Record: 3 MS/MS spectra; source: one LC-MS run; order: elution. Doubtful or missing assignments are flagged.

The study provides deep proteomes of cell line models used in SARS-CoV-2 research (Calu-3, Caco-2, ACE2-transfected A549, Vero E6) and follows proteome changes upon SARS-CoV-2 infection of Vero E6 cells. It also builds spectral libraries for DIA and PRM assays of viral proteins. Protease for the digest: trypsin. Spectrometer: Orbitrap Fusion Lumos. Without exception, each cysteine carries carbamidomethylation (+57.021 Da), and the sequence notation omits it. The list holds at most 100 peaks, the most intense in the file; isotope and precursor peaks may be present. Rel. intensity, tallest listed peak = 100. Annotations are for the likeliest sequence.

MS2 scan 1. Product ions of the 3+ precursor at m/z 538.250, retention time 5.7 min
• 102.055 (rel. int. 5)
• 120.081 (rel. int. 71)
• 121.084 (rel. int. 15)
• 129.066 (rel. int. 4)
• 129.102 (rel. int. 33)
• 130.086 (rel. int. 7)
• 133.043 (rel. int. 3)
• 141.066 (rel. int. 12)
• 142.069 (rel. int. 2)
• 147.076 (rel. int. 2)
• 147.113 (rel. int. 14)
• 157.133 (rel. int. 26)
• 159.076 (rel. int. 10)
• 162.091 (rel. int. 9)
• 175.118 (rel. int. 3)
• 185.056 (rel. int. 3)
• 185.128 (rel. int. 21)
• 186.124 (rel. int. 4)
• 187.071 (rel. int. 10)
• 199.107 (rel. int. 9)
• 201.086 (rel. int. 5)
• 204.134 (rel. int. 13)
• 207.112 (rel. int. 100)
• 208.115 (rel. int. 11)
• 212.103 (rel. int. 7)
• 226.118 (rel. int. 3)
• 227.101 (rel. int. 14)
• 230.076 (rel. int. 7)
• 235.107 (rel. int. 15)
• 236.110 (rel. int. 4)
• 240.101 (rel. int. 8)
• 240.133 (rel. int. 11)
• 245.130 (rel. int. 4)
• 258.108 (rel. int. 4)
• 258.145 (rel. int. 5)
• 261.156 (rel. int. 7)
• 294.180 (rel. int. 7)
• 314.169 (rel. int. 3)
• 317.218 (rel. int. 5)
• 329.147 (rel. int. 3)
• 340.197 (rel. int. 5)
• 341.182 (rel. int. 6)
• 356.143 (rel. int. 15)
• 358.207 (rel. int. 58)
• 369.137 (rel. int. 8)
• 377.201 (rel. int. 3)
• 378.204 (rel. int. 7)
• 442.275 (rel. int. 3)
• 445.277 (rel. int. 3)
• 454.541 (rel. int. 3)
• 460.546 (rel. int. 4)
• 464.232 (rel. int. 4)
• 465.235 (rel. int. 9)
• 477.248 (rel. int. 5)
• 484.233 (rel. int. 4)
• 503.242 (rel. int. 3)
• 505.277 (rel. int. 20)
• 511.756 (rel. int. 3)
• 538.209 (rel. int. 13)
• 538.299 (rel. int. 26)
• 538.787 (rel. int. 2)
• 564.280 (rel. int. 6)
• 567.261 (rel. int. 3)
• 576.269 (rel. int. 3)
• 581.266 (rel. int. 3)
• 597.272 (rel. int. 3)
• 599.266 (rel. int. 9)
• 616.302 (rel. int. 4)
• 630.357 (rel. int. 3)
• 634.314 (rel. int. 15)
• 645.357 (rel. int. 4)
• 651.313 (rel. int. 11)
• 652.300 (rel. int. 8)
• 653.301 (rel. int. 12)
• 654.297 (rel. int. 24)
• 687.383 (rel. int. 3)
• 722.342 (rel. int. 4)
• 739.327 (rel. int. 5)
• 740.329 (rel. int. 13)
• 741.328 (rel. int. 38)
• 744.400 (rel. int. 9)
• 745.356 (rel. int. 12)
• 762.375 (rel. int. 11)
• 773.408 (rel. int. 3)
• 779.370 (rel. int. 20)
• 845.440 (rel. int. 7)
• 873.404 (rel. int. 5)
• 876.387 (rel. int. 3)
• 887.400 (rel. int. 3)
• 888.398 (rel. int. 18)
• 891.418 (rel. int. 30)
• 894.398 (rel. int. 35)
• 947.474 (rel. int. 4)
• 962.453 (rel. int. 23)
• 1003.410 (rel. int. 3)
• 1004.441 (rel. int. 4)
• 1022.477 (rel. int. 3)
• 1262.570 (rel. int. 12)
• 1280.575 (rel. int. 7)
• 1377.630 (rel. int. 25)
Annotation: no assignments
Possible identities: no peptide assigned
A peptide near this m/z would explain some peaks: SFPEEKDGASSCLGK/3 at m/z 537.92, with 147.113 y1+ | 204.134 y2+ | 235.107 b2+ | 317.218 y3+ | 477.248 y4+ | 564.280 y5+ | 651.313 y6+ | 779.370 y8+ | 894.398 y9+ | 1280.575 y12+ | 1377.630 y13+

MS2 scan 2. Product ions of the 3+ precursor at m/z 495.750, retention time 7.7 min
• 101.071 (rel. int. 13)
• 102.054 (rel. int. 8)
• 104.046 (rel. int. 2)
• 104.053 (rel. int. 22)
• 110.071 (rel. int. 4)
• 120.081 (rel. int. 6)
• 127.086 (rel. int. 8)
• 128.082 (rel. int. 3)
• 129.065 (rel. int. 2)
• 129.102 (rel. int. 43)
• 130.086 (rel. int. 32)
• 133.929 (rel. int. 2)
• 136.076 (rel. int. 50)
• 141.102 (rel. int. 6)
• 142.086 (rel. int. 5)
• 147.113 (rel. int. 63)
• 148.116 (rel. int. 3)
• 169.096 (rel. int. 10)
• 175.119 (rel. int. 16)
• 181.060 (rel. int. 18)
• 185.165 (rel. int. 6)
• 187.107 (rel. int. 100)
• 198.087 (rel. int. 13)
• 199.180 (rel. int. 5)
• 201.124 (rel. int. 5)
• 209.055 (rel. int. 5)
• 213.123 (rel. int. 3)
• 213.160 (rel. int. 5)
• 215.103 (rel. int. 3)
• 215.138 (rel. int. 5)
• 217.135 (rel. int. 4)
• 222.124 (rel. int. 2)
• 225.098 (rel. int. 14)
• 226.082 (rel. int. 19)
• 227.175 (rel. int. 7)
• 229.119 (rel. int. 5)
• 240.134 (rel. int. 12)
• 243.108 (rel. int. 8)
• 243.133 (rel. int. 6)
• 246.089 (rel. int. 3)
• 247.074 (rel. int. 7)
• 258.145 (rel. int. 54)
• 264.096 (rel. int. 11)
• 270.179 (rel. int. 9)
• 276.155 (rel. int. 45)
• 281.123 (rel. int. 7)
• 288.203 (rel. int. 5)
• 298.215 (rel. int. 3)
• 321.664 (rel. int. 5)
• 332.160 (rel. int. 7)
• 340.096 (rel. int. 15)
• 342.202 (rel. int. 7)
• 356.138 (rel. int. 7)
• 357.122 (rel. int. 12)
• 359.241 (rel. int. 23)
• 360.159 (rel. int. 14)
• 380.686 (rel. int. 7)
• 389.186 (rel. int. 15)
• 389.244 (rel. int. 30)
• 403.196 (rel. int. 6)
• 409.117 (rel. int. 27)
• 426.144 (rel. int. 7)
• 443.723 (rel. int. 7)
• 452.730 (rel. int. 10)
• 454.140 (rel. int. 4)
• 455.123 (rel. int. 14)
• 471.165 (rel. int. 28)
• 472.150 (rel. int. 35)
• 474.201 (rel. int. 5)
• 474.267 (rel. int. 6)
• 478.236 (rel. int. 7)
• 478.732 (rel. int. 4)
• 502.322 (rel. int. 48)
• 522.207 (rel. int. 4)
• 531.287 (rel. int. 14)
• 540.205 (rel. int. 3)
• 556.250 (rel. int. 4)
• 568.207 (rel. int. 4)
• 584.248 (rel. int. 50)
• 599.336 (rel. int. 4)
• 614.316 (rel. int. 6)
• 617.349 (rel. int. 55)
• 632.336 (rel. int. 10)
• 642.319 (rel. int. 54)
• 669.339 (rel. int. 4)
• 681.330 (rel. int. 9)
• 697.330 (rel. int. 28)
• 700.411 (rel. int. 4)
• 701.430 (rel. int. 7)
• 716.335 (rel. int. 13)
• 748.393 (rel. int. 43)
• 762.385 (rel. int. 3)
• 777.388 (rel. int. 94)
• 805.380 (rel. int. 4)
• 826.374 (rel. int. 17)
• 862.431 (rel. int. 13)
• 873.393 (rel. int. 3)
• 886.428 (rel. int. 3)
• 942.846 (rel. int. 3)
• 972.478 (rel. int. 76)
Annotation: no assignments
Possible identities: unknown

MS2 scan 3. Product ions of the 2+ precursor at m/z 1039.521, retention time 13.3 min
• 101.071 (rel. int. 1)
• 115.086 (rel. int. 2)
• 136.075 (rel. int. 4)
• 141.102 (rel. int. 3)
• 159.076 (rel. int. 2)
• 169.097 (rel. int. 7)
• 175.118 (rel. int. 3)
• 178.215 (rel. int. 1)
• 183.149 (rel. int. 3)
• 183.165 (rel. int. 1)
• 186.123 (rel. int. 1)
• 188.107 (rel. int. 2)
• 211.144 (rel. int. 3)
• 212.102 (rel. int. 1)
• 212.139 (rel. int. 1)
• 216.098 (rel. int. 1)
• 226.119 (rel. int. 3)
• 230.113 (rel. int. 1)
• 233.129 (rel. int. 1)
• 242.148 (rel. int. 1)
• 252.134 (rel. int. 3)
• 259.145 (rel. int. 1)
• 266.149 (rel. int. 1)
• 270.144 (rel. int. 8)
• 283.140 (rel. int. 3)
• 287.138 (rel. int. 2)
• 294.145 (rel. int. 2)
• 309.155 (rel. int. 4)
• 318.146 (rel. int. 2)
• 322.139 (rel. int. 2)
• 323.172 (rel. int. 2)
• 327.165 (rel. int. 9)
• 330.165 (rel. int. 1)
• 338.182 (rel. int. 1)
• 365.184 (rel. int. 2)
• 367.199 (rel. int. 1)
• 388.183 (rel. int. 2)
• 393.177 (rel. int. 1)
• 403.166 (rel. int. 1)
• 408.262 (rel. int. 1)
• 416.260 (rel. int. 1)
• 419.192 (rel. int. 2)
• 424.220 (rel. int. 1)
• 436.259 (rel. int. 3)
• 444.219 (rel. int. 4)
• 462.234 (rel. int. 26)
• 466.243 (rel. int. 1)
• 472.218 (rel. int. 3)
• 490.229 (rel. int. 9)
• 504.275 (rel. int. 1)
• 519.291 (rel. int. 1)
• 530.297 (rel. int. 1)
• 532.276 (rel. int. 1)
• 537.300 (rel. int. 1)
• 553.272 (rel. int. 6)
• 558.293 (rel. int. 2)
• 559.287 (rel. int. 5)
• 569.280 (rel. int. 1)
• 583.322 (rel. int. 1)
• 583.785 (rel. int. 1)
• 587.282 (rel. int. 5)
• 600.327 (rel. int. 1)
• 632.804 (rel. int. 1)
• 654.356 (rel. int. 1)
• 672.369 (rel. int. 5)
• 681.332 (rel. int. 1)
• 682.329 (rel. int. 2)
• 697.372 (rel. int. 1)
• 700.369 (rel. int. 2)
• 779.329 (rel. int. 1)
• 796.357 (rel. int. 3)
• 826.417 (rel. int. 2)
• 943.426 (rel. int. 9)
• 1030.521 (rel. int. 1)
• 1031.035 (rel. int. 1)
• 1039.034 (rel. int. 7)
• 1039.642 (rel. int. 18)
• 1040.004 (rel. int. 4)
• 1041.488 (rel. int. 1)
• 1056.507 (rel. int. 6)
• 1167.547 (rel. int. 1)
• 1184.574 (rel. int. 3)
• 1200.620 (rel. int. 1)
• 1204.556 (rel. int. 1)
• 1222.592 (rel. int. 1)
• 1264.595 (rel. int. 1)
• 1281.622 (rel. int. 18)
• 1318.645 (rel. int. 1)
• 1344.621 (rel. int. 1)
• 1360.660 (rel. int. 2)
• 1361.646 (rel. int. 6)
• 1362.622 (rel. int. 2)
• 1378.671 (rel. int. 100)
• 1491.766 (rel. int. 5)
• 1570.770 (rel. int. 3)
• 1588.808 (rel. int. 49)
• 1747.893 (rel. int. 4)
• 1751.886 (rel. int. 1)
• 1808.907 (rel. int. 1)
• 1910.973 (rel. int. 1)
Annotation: no assignments
Possible identities: no peptide assigned